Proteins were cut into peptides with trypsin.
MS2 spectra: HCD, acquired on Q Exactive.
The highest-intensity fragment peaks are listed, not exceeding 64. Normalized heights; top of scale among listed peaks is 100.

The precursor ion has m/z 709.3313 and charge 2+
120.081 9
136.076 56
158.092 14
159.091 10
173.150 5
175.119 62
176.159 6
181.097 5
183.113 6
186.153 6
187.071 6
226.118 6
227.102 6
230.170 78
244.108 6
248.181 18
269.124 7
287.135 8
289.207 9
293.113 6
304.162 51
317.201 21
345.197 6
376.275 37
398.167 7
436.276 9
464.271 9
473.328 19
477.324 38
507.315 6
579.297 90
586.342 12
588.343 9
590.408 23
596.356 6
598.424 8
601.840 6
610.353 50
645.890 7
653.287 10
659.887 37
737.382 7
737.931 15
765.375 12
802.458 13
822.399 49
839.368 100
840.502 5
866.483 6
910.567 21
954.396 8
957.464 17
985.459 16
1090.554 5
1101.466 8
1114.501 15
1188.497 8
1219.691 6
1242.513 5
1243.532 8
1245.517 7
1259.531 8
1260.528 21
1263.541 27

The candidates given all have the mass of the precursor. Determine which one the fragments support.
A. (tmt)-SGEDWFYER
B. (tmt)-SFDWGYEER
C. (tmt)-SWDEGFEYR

(tmt)-SFDWGYEER, listed as B. How many b and y ions match? 6 for A, 13 for B and 4 for C.

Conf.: 0.99
Explained peaks: imm F (120.081), imm Y (136.076), y1-NH3+ (158.092), imm W (159.091), y1+ (175.119), whole tag (230.170), internal WG (244.108), y2-NH3+ (287.135), a1+ (289.207), internal YE (293.113), y2+ (304.162), b1+ (317.201), a2+ (436.276), b2+ (464.271), b3+ (579.297), y5+ (653.287), a4+ (737.382), b4+ (765.375), b5+ (822.399), y6+ (839.368), y7+ (954.396), a6+ (957.464), b6+ (985.459), y8+ (1101.466), b7+ (1114.501)